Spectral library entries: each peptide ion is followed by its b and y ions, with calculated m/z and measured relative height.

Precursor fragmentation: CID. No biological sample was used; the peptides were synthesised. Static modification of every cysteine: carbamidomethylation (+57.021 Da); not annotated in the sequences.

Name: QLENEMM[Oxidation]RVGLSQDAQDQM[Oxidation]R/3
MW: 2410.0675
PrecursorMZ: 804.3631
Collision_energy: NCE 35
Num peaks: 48
225.610 1 y3++
242.150 3 b2
283.124 5 y4++
322.154 15 y2
347.153 1 y5++
371.193 8 b3
440.185 11 y7++
450.213 43 y3
485.235 5 b4
504.214 11 y8++
547.730 27 y9++
565.240 39 y4
574.265 12 b9++
604.272 19 y10++
614.278 9 b5
632.783 18 y11++
659.318 21 b11++
682.317 34 y12++
693.298 47 y5
702.834 19 b12++
745.319 4 b6
760.368 75 y13++
764.336 71 y6
766.863 100 b13++
824.377 10 b14++
859.895 27 b15++
879.362 63 y7
892.354 11 b7
899.406 19 y15++
923.925 15 b16++
963.927 16 y16++
981.438 13 b17++
1007.421 26 y8
1020.948 61 y17++
1045.468 16 b18++
1048.455 15 b8
1085.470 65 y18++
1094.453 38 y9
1118.985 4 b19++
1142.012 12 y19++
1147.523 12 b9
1204.545 5 b10
1207.537 10 y10
1264.559 30 y11
1317.629 5 b11
1363.627 6 y12
1404.661 6 b12
1718.784 2 b15

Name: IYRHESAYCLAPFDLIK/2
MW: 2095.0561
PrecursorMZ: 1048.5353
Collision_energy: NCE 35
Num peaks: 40
373.281 7 y3
433.256 3 b3
488.308 4 y4
510.749 2 b8++
570.315 3 b4
590.764 3 b9++
620.326 1 y10++
635.376 2 y5
647.306 3 b10++
682.824 14 b11++
699.357 10 b5
699.360 10 y12++
731.351 2 b12++
732.429 39 y6
786.389 2 b6
803.466 14 y7
804.885 1 b13++
857.426 7 b7
862.398 40 b14++
910.462 8 y15++
916.550 8 y8
918.941 66 b15++
975.483 55 b16++
991.993 4 y16++
1020.490 23 b8
1076.581 9 y9
1180.520 6 b9
1239.644 5 y10
1293.604 23 b10
1310.681 4 y11
1364.642 100 b11
1397.713 13 y12
1461.694 1 b12
1526.756 3 y13
1608.763 4 b13
1663.815 6 y14
1723.790 30 b14
1819.916 1 y15
1836.874 7 b15
1949.958 4 b16

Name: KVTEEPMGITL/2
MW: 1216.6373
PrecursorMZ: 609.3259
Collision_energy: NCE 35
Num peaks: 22
228.171 1 b2
233.150 34 y2
294.155 1 b5++
329.218 1 b3
346.234 1 y3
403.255 2 y4
408.202 1 b7++
436.713 1 b8++
458.261 8 b4
493.255 9 b9++
543.779 56 b10++
587.304 29 b5
631.348 28 y6
684.356 1 b6
760.391 7 y7
815.397 9 b7
872.418 6 b8
889.434 2 y8
985.502 100 b9
990.481 3 y9
1086.550 6 b10
1089.550 1 y10

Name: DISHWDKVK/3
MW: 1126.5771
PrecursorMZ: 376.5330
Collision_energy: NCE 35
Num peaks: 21
123.594 1 y2++
147.113 1 y1
187.642 1 y3++
227.108 1 b4++
229.118 7 b2
245.155 1 y4++
246.181 1 y2
316.150 1 b3
338.195 4 y5++
374.276 1 y3
406.724 1 y6++
441.709 11 b7++
450.240 100 y7++
453.209 1 b4
489.303 1 y4
491.243 1 b8++
506.782 1 y8++
639.289 1 b5
675.382 2 y5
754.315 1 b6
882.410 1 b7

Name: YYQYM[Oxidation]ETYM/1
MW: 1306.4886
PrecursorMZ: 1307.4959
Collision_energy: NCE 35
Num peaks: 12
414.169 1 y3
455.193 4 b3
543.212 1 y4
618.256 4 b4
690.247 5 y5
765.291 11 b5
853.311 8 y6
894.334 19 b6
981.369 7 y7
995.382 38 b7
1144.433 1 y8
1158.445 100 b8

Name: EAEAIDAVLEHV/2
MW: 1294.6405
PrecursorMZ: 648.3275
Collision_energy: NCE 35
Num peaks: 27
201.087 5 b2
255.145 7 y2
330.130 3 b3
334.192 1 y6++
384.188 12 y3
391.706 1 y7++
401.167 5 b4
448.248 1 y8++
483.766 1 y9++
497.272 60 y4
514.251 12 b5
548.288 4 y10++
583.806 1 y11++
589.788 29 b11++
596.340 17 y5
629.278 4 b6
667.377 15 y6
700.315 5 b7
782.404 100 y7
799.383 18 b8
895.488 30 y8
912.467 7 b9
966.525 13 y9
1041.510 4 b10
1095.568 6 y10
1166.605 1 y11
1178.569 1 b11

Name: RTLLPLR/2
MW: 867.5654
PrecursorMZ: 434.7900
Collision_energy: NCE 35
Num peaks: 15
175.119 66 y1
258.156 2 b2
288.203 2 y2
291.192 4 b5++
306.216 1 y5++
347.734 2 b6++
356.739 1 y6++
371.240 7 b3
385.256 18 y3
484.324 76 b4
498.340 11 y4
581.377 3 b5
611.424 23 y5
694.461 100 b6
712.472 56 y6

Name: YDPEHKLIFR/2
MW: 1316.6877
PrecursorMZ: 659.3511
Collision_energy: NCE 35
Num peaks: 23
279.098 1 b2
322.187 1 y2
338.729 1 y5++
376.150 1 b3
407.258 11 y6++
435.271 3 y3
442.219 1 b7++
471.780 1 y7++
498.761 1 b8++
505.193 1 b4
520.306 100 y8++
548.355 6 y4
572.295 1 b9++
577.819 3 y9++
642.252 3 b5
676.450 5 y5
770.347 1 b6
813.509 7 y6
883.431 1 b7
942.552 1 y7
996.515 1 b8
1039.605 3 y8
1143.583 1 b9

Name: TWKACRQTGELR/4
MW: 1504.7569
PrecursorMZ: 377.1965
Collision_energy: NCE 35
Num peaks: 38
144.605 1 y2++
175.119 2 y1
208.618 1 b3++
209.126 1 y3++
237.637 1 y4++
244.137 1 b4++
268.471 1 b6+++
287.163 1 y7+++
288.134 25 b2
288.161 25 y5++
288.203 25 y2
311.157 1 b7+++
324.152 1 b5++
340.507 1 y8+++
344.840 3 b8+++
352.190 4 y6++
364.186 8 y9+++
402.203 2 b6++
406.861 100 b10+++
406.884 100 y10+++
416.229 1 b3
417.246 6 y3
430.241 1 y7++
444.556 2 b11+++
466.232 3 b7++
474.267 5 y4
487.266 1 b4
510.256 6 y8++
516.756 2 b8++
545.775 34 y9++
575.315 1 y5
609.788 7 b10++
609.822 7 y10++
647.297 1 b5
666.330 1 b11++
703.373 1 y6
803.398 1 b6
931.457 1 b7

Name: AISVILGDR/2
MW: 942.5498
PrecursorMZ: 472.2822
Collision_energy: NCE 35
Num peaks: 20
175.119 2 y1
185.128 21 b2
230.629 1 y4++
272.160 6 b3
287.171 1 y5++
290.146 10 y2
336.706 1 y6++
347.167 100 y3
371.229 17 b4
380.222 6 y7++
436.764 1 y8++
460.251 43 y4
484.313 20 b5
573.336 46 y5
597.397 64 b6
654.419 7 b7
672.404 11 y6
759.436 88 y7
769.445 2 b8
872.520 1 y8

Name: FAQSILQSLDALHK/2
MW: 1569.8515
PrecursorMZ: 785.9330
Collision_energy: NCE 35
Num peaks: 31
219.113 1 b2
284.172 5 y2
347.171 8 b3
392.222 1 y7++
397.256 4 y3
434.203 4 b4
456.251 1 y8++
468.293 19 y4
512.793 1 y9++
547.287 10 b5
569.335 1 y10++
583.320 17 y5
612.851 2 y11++
660.372 8 b6
676.880 19 y12++
696.404 14 y6
712.399 8 y13++
712.880 8 b13++
788.430 1 b7
875.462 4 b8
911.495 34 y8
988.546 4 b9
1024.579 100 y9
1103.573 12 b10
1137.663 12 y10
1174.610 3 b11
1224.695 21 y11
1287.694 6 b12
1352.753 1 y12
1423.790 1 y13
1424.753 8 b13

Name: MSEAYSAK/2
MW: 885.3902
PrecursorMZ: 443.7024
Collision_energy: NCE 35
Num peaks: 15
147.113 9 y1
218.150 2 y2
219.080 24 b2
270.145 3 y5++
305.182 8 y3
348.122 7 b3
378.182 8 y7++
419.159 25 b4
468.245 15 y4
539.282 27 y5
582.223 2 b5
668.325 82 y6
669.255 30 b6
740.292 5 b7
755.357 100 y7

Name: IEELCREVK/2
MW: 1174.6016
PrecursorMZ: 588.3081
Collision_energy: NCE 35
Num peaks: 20
243.134 23 b2
246.181 34 y2
372.177 14 b3
375.224 1 y3
401.200 1 b6++
402.723 7 y6++
465.721 12 b7++
467.245 52 y7++
485.261 4 b4
515.255 5 b8++
531.325 40 y4
531.766 40 y8++
645.291 1 b5
691.356 23 y5
801.392 8 b6
804.440 29 y6
930.435 100 b7
933.482 37 y7
1029.503 66 b8
1062.525 4 y8

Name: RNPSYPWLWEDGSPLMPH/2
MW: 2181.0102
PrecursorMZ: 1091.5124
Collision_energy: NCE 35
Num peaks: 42
368.204 1 b3
384.170 3 y3
455.236 3 b4
491.719 1 y9++
497.254 1 y4
594.307 13 y5
618.299 27 b5
641.300 1 y11++
665.322 1 b10++
681.339 2 y6
715.352 2 b6
734.340 1 y12++
738.360 20 y7
751.347 1 b12++
782.866 1 y13++
794.863 2 b13++
843.389 4 b14++
853.387 8 y8
864.398 1 y14++
899.931 6 b15++
901.432 10 b7
956.440 10 y16++
965.451 9 b16++
982.430 9 y9
1013.462 4 y17++
1013.978 4 b17++
1014.516 28 b8
1168.509 17 y10
1200.595 18 b9
1281.593 7 y11
1329.637 13 b10
1444.664 54 b11
1467.673 2 y12
1501.686 4 b12
1564.725 29 y13
1588.718 31 b13
1685.771 1 b14
1727.789 3 y14
1798.855 14 b15
1814.821 1 y15
1911.873 11 y16
1929.895 100 b16